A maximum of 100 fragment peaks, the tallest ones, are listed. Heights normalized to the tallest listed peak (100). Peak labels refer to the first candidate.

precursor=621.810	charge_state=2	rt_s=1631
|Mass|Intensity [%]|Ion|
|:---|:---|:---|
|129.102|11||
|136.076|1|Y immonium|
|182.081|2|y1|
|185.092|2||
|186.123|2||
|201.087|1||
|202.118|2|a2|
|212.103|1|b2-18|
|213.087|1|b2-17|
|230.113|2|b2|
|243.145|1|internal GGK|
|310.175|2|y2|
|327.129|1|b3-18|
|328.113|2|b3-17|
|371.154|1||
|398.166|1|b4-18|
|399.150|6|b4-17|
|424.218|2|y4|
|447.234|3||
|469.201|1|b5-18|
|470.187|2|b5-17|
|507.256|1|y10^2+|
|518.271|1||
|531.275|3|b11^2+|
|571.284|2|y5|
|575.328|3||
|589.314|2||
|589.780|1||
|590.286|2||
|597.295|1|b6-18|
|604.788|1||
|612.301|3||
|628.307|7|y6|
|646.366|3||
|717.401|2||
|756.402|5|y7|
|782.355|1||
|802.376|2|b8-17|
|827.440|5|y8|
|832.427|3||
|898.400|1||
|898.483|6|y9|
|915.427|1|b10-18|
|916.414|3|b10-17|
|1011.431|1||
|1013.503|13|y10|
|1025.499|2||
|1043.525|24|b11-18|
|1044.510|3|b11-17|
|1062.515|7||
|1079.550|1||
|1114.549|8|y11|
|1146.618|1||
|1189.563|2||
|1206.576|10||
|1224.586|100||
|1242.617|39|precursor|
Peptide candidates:
1. QTDAAKGFGGKY 0.99
Modified residues: none; Elemental formula: C55H83N15O18; Bonds covered: 10 of 11; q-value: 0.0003; Organism: Homo sapiens; Stretches of unproven order: none

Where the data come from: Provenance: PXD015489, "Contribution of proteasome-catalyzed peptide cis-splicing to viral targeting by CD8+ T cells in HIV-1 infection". The sample derives from Homo sapiens. Peptides analyzed as is, no protease digest. Acquisition was done on Orbitrap Fusion Lumos.